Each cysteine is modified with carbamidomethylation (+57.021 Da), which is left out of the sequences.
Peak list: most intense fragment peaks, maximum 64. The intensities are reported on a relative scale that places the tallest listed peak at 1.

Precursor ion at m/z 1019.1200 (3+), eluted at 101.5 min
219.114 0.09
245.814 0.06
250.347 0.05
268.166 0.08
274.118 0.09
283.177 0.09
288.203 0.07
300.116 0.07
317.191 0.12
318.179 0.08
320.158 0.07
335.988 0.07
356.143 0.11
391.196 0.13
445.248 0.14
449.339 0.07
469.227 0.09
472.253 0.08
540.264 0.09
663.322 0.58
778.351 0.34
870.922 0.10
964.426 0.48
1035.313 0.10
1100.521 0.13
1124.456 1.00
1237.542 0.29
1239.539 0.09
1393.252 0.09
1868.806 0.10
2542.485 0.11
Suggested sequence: FAVATPEELAVNNDDCAICWDSMQAAR isolated at M+1
Est. probability: 0.90
Elemental formula: C128H196N36O45S3 | Calculated mass: 3053.3317 Da | Protein: E3 ubiquitin-protein ligase AMFR (AMFR, Q9UKV5) | Residues: 326-352 | Organism: Homo sapiens
Peak identities:
b2: 219.114
int(IC): 274.118
y3: 317.191
b3: 318.179
int(PEE): 356.143
y4: 445.248
int(PEEL): 469.227
b5-H2O: 472.253
int(PEELA): 540.264
y6: 663.322
y7: 778.351
y8: 964.426
y9: 1124.456
y10: 1237.542

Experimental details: Sample origin: Homo sapiens. Sample details: material: cultured cells; fraction: HILIC fraction 11. The enzyme used for digestion was trypsin. These are HCD spectra.